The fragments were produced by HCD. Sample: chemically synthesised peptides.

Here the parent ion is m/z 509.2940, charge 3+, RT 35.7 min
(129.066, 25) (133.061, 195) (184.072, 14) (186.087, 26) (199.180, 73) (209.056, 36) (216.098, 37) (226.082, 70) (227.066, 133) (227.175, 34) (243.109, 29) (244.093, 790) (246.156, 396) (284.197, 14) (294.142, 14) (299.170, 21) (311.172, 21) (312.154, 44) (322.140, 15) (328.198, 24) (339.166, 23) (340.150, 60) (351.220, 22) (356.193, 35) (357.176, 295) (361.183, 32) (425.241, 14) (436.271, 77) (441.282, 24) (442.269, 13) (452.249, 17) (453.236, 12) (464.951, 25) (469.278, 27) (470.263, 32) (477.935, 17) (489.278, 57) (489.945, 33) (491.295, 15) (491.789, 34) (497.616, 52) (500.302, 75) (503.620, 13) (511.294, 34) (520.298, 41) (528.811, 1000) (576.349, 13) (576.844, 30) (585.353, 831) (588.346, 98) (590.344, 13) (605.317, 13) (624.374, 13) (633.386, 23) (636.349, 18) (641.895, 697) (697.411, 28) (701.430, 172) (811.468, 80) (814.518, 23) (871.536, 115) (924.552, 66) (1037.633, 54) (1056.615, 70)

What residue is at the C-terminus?
R, that is, arginine.

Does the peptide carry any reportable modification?
Negative.

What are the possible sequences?
- DQLIGQGIIVKDAR (99%)

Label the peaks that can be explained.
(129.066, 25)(unassigned) (133.061, 195)(unassigned) (184.072, 14)(unassigned) (186.087, 26)(internal GQ) (199.180, 73)(internal LI-CO) (209.056, 36)(unassigned) (216.098, 37)(a2) (226.082, 70)(b2-H2O) (227.066, 133)(b2-NH3) (227.175, 34)(internal LI) (243.109, 29)(internal GQG) (244.093, 790)(b2) (246.156, 396)(y2) (284.197, 14)(internal LIG) (294.142, 14)(unassigned) (299.170, 21)(internal IGQ) (311.172, 21)(unassigned) (312.154, 44)(unassigned) (322.140, 15)(unassigned) (328.198, 24)(unassigned) (339.166, 23)(b3-H2O) (340.150, 60)(b3-NH3) (351.220, 22)(y6(2+)) (356.193, 35)(internal IGQG) (357.176, 295)(b3) (361.183, 32)(y3) (425.241, 14)(unassigned) (436.271, 77)(y8(2+)) (441.282, 24)(unassigned) (442.269, 13)(a4) (452.249, 17)(b4-H2O) (453.236, 12)(b4-NH3) (464.951, 25)(unassigned) (469.278, 27)(unassigned) (470.263, 32)(b4) (477.935, 17)(unassigned) (489.278, 57)(y4) (489.945, 33)(unassigned) (491.295, 15)(y9-H2O(2+)) (491.789, 34)(y9-NH3(2+)) (497.616, 52)(unassigned) (500.302, 75)(y9(2+)) (503.620, 13)(precursor-NH3(3+)) (511.294, 34)(unassigned) (520.298, 41)(y10-NH3(2+)) (528.811, 1000)(y10(2+)) (576.349, 13)(y11-H2O(2+)) (576.844, 30)(y11-NH3(2+)) (585.353, 831)(y11(2+)) (588.346, 98)(y5) (590.344, 13)(unassigned) (605.317, 13)(unassigned) (624.374, 13)(unassigned) (633.386, 23)(y12-NH3(2+)) (636.349, 18)(unassigned) (641.895, 697)(y12(2+)) (697.411, 28)(y13-NH3(2+)) (701.430, 172)(y6) (811.468, 80)(unassigned) (814.518, 23)(y7) (871.536, 115)(y8) (924.552, 66)(unassigned) (1037.633, 54)(unassigned) (1056.615, 70)(y10)

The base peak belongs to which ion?
The ion at m/z 528.811 is y10(2+), corresponding to the last 10 residues (GQGIIVKDAR), charge 2+.

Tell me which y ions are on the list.
y2, y3, y4, y5, y6, y7, y8, y9, y10, y11 and y12.

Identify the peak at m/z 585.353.
The signal at m/z 585.353 corresponds to y11(2+), namely the last 11 residues (IGQGIIVKDAR), charge 2+.

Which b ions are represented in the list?
b2, b3 and b4.